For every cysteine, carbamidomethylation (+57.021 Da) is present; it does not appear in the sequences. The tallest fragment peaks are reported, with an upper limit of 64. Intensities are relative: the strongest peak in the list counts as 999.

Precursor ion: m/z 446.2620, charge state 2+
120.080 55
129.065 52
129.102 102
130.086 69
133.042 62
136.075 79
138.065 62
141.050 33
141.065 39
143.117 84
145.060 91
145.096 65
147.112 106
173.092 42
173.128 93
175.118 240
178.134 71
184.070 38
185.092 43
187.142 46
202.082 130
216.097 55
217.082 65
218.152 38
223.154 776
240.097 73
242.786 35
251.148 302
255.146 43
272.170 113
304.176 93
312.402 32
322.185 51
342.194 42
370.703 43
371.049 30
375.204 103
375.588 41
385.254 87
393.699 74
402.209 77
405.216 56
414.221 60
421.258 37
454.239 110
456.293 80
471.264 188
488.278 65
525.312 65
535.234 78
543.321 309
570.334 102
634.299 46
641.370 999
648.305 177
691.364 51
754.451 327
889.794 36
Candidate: HIAVPAQR
Confidence: 99%
Calculated mass: 890.5086 Da; Bonds covered: 5 of 7; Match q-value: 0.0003; Observed mass: 890.509 Da
Assigned peaks:
120.080 55 ?
129.065 52 ?
129.102 102 ?
130.086 69 ?
133.042 62 ?
136.075 79 ?
138.065 62 ?
141.050 33 ?
141.065 39 ?
143.117 84 ?
145.060 91 ?
145.096 65 ?
147.112 106 ?
173.092 42 ?
173.128 93 ?
175.118 240 y1
178.134 71 ?
184.070 38 ?
185.092 43 ?
187.142 46 ?
202.082 130 ?
216.097 55 ?
217.082 65 ?
218.152 38 ?
223.154 776 a2
240.097 73 ?
242.786 35 ?
251.148 302 b2
255.146 43 ?
272.170 113 ?
304.176 93 b3-H2O
312.402 32 ?
322.185 51 b3
342.194 42 ?
370.703 43 ?
371.049 30 ?
375.204 103 ?
375.588 41 ?
385.254 87 ?
393.699 74 ?
402.209 77 ?
405.216 56 ?
414.221 60 ?
421.258 37 b4
454.239 110 y4-NH3
456.293 80 ?
471.264 188 y4
488.278 65 ?
525.312 65 ?
535.234 78 ?
543.321 309 ?
570.334 102 y5
634.299 46 ?
641.370 999 y6
648.305 177 ?
691.364 51 ?
754.451 327 y7
889.794 36 ?

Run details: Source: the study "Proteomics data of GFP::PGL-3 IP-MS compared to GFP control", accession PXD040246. The sample was sourced from Caenorhabditis elegans. Experimental condition: material: embryos; treatment: heat stress (26 °C); extract: GFP-Trap immunoprecipitation. For digestion, trypsin was used. Acquired on Orbitrap Exploris 480 with HCD.